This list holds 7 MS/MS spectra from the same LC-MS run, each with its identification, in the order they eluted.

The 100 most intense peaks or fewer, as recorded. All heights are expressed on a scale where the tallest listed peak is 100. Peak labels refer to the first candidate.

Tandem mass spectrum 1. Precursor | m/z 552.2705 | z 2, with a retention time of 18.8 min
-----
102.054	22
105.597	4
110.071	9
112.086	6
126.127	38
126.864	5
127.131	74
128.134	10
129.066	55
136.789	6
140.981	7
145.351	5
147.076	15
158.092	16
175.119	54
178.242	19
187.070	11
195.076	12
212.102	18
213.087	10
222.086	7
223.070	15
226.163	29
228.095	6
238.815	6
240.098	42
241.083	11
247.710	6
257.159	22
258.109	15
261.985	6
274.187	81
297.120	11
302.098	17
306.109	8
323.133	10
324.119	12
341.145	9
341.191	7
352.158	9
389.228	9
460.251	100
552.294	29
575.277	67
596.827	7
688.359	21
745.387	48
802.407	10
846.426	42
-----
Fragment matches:
| m/z | ion |
|---|---|
| 102.054 | a1 |
| 112.086 | imm(R-NH3) |
| 158.092 | y1-NH3 |
| 175.119 | y1 |
| 187.070 | internal-GE |
| 240.098 | b2-H2O |
| 241.083 | b2-NH3 |
| 257.159 | y2-NH3 |
| 258.109 | b2 |
| 274.187 | y2 |
| 302.098 | internal-DGE |
| 341.145 | b3-H2O |
| 460.251 | y4 |
| 575.277 | y5 |
| 688.359 | y6 |
| 745.387 | y7 |
| 846.426 | y8 |
Match: EQTGLDGEVR
Confidence: confident
Theoretical neutral mass: 1102.5255 Da; Backbone bonds with an ion: 7 of 9; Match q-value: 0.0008

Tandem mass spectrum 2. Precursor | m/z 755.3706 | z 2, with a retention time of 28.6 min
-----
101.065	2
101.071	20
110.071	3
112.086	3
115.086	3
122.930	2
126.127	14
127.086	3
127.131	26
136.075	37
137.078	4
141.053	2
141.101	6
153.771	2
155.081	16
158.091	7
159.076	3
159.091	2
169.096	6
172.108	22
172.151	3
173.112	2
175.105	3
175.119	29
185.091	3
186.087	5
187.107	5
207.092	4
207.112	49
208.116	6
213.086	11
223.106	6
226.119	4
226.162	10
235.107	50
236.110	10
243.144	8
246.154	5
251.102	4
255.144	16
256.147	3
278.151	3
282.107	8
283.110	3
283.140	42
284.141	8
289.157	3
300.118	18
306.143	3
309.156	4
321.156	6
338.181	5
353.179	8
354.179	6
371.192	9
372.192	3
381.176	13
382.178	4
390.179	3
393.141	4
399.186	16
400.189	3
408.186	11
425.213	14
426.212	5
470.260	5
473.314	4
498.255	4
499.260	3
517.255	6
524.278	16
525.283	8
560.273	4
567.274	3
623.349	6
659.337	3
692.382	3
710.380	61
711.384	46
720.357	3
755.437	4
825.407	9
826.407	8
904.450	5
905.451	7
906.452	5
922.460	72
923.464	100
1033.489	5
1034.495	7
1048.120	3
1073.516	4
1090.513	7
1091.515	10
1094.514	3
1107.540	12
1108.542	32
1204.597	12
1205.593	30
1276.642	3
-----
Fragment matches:
| m/z | ion |
|---|---|
| 101.071 | imm(Q) |
| 112.086 | imm(R-NH3) |
| 127.086 | internal-PG-CO |
| 136.075 | imm(Y) |
| 137.078 | imm(Y) iso1 |
| 141.101 | internal-AP-CO |
| 155.081 | internal-PG |
| 158.091 | y1-NH3 |
| 169.096 | internal-AP |
| 175.119 | y1 |
| 185.091 | internal-PD-CO |
| 186.087 | internal-GQ |
| 187.107 | internal-SV |
| 207.112 | a2 |
| 208.116 | a2 iso1 |
| 213.086 | internal-PD |
| 223.106 | internal-SY-CO |
| 226.119 | internal-QP |
| 235.107 | b2 |
| 236.110 | b2 iso1 |
| 251.102 | internal-SY |
| 278.151 | a3 |
| 282.107 | internal-PDS-H2O |
| 283.110 | internal-PDS-H2O iso1 |
| 283.140 | internal-PGQ |
| 284.141 | internal-PGQ iso1 |
| 300.118 | internal-PDS |
| 306.143 | b3 |
| 321.156 | y2-NH3 |
| 338.181 | y2 |
| 354.179 | internal-APGQ |
| 399.186 | internal-PDSV |
| 400.189 | internal-PDSV iso1 |
| 408.186 | y3-NH3 |
| 425.213 | y3 |
| 426.212 | y3 iso1 |
| 498.255 | internal-PDSVV |
| 517.255 | y9-NH3++ |
| 524.278 | y4 |
| 525.283 | y4 iso1 |
| 623.349 | y5 |
| 710.380 | y6 |
| 711.384 | y6 iso1 |
| 825.407 | y7 |
| 826.407 | y7 iso1 |
| 904.450 | y8-H2O |
| 922.460 | y8 |
| 1033.489 | y9-NH3 |
| 1090.513 | y10-NH3 |
| 1107.540 | y10 |
| 1204.597 | y11 |
Match: YAAPGQPDSVVSYR
Confidence: confident
Theoretical neutral mass: 1508.7260 Da; Backbone bonds with an ion: 11 of 13; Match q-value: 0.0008

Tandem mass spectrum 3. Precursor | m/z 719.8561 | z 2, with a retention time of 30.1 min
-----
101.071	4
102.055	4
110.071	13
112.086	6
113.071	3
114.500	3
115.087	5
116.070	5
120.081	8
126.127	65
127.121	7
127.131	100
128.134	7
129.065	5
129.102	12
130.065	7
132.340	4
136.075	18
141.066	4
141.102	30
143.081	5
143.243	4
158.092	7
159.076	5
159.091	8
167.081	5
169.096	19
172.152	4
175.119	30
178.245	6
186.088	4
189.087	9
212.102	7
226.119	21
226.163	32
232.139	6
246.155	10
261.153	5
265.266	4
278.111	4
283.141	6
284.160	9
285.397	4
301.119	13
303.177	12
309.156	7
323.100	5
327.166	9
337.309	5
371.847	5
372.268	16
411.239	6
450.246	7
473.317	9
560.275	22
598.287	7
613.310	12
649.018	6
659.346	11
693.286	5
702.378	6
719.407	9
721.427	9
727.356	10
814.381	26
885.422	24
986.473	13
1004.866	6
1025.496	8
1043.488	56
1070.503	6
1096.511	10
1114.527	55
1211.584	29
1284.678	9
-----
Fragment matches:
| m/z | ion |
|---|---|
| 101.071 | a2 |
| 112.086 | imm(R-NH3) |
| 120.081 | imm(F) |
| 129.065 | b2 |
| 136.075 | imm(Y) |
| 158.092 | y1-NH3 |
| 175.119 | y1 |
| 226.119 | internal-PAG |
| 232.139 | y2 |
| 303.177 | y3 |
| 327.166 | internal-PAGT |
| 450.246 | y4 |
| 613.310 | y5 |
| 727.356 | y6 |
| 814.381 | y7 |
| 885.422 | y8 |
| 986.473 | y9 |
| 1043.488 | y10 |
| 1096.511 | y11-H2O |
| 1114.527 | y11 |
| 1211.584 | y12 |
Match: AGVPAGTASNYFAGR
Confidence: confident
Theoretical neutral mass: 1437.7001 Da; Backbone bonds with an ion: 13 of 14; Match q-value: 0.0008

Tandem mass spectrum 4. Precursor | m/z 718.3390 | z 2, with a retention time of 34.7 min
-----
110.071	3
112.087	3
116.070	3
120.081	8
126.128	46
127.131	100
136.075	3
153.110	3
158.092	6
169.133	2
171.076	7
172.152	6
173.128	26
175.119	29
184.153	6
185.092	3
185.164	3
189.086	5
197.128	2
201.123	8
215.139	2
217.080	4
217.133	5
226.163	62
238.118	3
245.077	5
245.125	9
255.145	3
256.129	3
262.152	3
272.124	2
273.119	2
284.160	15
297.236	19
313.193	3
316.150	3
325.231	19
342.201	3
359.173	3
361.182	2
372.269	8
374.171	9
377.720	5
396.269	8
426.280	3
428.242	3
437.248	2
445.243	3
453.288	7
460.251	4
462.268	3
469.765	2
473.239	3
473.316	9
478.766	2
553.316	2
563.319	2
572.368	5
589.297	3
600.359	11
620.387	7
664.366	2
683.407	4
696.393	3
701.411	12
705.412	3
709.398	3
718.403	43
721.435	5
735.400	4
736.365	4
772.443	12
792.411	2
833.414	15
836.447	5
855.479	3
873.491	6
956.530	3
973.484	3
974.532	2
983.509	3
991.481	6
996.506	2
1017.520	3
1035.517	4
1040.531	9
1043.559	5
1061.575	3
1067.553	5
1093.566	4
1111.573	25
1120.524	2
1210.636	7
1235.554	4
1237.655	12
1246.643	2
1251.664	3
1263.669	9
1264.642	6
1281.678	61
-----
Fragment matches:
| m/z | ion |
|---|---|
| 112.087 | imm(R-NH3) |
| 120.081 | imm(F) |
| 158.092 | y1-NH3 |
| 173.128 | a2 |
| 175.119 | y1 |
| 201.123 | b2 |
| 273.119 | y2-NH3 |
| 316.150 | b3 |
| 361.182 | y3 |
| 460.251 | y4 |
| 589.297 | y5 |
| 736.365 | y6 |
| 833.414 | y7 |
| 991.481 | y9 |
| 1120.524 | y10 |
| 1235.554 | y11 |
Match: SIDEGTPFEVADR
Confidence: confident
Theoretical neutral mass: 1434.6627 Da; Backbone bonds with an ion: 9 of 12; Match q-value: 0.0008

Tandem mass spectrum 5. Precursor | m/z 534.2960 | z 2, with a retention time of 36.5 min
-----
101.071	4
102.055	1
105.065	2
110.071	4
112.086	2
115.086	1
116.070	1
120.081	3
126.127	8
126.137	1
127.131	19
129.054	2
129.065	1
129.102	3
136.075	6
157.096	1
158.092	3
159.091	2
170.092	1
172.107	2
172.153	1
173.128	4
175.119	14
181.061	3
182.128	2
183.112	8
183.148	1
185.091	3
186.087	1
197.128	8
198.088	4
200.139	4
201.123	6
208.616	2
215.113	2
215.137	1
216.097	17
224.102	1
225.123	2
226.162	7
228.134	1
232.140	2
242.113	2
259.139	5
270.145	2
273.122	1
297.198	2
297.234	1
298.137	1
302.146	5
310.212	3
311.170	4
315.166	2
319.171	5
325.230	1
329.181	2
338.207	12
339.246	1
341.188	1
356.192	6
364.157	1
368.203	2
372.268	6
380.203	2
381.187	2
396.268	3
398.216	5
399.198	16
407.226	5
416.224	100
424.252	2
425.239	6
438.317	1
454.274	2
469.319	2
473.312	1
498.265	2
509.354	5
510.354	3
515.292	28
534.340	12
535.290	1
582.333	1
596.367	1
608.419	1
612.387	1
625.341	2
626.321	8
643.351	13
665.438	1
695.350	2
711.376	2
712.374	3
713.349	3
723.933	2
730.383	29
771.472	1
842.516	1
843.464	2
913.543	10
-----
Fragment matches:
| m/z | ion |
|---|---|
| 101.071 | imm(Q) |
| 112.086 | imm(R-NH3) |
| 157.096 | internal-PS-CO |
| 158.092 | y1-NH3 |
| 173.128 | internal-LS-CO |
| 175.119 | y1 |
| 183.112 | internal-LS-H2O |
| 185.091 | internal-PS |
| 197.128 | a2 |
| 198.088 | internal-SQ-H2O |
| 200.139 | internal-QV-CO |
| 201.123 | internal-LS |
| 215.113 | y2-NH3 |
| 216.097 | internal-SQ |
| 224.102 | internal-PSG-H2O |
| 225.123 | b2 |
| 228.134 | internal-QV |
| 232.140 | y2 |
| 242.113 | internal-PSG |
| 302.146 | y3-NH3 |
| 310.212 | a3 |
| 311.170 | internal-LSQ-H2O |
| 315.166 | internal-SQV |
| 319.171 | y3 |
| 329.181 | internal-LSQ |
| 338.207 | b3 |
| 398.216 | y4-H2O |
| 399.198 | y4-NH3 |
| 407.226 | b4-H2O |
| 416.224 | y4 |
| 425.239 | b4 |
| 498.265 | y5-NH3 |
| 515.292 | y5 |
| 625.341 | y6-H2O |
| 626.321 | y6-NH3 |
| 643.351 | y6 |
| 712.374 | y7-H2O |
| 730.383 | y7 |
| 843.464 | y8 |
Match: [-17.0265]-QILSQVPSGR
Confidence: confident
Theoretical neutral mass: 1066.5771 Da; Backbone bonds with an ion: 8 of 9; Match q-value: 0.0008

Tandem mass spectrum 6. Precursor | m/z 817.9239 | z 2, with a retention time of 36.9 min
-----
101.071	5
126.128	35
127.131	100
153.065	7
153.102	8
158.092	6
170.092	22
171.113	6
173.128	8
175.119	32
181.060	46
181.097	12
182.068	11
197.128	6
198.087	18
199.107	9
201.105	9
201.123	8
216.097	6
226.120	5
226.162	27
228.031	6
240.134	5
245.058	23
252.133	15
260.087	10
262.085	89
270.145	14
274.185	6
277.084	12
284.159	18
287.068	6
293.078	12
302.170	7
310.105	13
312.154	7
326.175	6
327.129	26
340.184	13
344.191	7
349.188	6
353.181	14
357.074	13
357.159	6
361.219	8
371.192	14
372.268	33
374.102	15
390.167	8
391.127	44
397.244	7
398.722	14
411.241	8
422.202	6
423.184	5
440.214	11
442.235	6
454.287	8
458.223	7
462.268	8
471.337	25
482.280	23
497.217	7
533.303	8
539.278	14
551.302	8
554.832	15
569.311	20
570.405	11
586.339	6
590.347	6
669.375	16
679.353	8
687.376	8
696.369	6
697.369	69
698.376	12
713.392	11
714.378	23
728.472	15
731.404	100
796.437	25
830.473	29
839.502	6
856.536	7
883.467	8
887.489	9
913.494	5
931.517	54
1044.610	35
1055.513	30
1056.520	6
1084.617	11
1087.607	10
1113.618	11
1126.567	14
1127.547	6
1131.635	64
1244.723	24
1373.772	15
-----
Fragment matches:
| m/z | ion |
|---|---|
| 158.092 | y1-NH3 |
| 175.119 | y1 |
| 198.087 | b2-CH4SO |
| 245.058 | b2-NH3 |
| 252.133 | internal-PTA-H2O |
| 262.085 | b2 |
| 270.145 | internal-PTA |
| 274.185 | y2 |
| 284.159 | internal-SLT-H2O |
| 302.170 | internal-SLT |
| 327.129 | b3-CH4SO |
| 344.191 | y3-NH3 |
| 361.219 | y3 |
| 371.192 | internal-PTAT |
| 374.102 | b3-NH3 |
| 390.167 | internal-M[+15.9949]EL |
| 391.127 | b3 |
| 440.214 | b4-CH4SO |
| 458.223 | internal-PTATS |
| 462.268 | y4 |
| 533.303 | y5 |
| 687.376 | y13++ |
| 713.392 | y7-H2O |
| 714.378 | y7-NH3 |
| 731.404 | y7 |
| 830.473 | y8 |
| 931.517 | y9 |
| 1044.610 | y10 |
| 1113.618 | y11-H2O |
| 1131.635 | y11 |
| 1244.723 | y12 |
| 1373.772 | y13 |
Match: NM[+15.9949]ELSLTVPTATSVR
Confidence: confident
Theoretical neutral mass: 1633.8345 Da; Backbone bonds with an ion: 12 of 14; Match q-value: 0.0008

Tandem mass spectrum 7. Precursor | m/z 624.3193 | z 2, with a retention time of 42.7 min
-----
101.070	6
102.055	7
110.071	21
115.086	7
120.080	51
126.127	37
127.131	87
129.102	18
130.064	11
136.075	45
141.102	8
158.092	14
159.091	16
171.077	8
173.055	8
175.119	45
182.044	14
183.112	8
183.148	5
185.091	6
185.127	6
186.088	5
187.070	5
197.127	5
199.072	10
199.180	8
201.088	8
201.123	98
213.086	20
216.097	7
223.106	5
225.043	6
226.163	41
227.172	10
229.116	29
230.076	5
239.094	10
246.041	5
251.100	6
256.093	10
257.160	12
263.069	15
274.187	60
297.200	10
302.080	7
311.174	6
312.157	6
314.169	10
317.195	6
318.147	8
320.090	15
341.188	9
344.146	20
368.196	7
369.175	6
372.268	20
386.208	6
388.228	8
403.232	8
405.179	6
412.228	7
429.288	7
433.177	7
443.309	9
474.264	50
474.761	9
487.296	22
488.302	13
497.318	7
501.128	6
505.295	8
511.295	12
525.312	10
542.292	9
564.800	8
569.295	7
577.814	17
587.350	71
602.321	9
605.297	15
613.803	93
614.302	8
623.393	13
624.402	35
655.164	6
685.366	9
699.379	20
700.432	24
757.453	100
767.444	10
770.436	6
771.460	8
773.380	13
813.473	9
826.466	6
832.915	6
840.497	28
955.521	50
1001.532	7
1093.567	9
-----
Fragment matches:
| m/z | ion |
|---|---|
| 102.055 | imm(E) |
| 158.092 | y1-NH3 |
| 175.119 | y1 |
| 201.123 | a2 |
| 229.116 | b2 |
| 257.160 | y2-NH3 |
| 274.187 | y2 |
| 314.169 | internal-LAE |
| 318.147 | internal-M[+15.9949]GL |
| 320.090 | internal-DM[+15.9949]G |
| 344.146 | b3 |
| 386.208 | y3-NH3 |
| 403.232 | y3 |
| 433.177 | internal-LDM[+15.9949]G |
| 474.264 | y4 |
| 587.350 | y5 |
| 700.432 | y6 |
| 757.453 | y7 |
| 955.521 | y9-CH4SO |
Match: DLDM[+15.9949]GLLAEVR
Confidence: confident
Theoretical neutral mass: 1246.6227 Da; Backbone bonds with an ion: 9 of 10; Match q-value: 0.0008

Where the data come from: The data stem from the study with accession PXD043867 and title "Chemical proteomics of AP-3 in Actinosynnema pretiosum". Taxon: Actinosynnema pretiosum. Mycelial lysate incubated with probe, UV 365 nm crosslinking, click to biotin-azide, streptavidin enrichment, on-bead trypsin digestion, TMT 126 (dead-YNE) / 127 (QG-YNE) labelling; nanoLC PepMap C18, Orbitrap Fusion Lumos. Experimental condition: strain: ATCC 31280; material: mycelium cell lysate; genotype: wild type; extract: photoaffinity probe pull-down, streptavidin enrichment; tmt mix: dead-YNE control probe (126) and QG-YNE AP-3 probe (127). The proteins had been digested by trypsin. Which instrument and fragmentation? Orbitrap Fusion Lumos and HCD.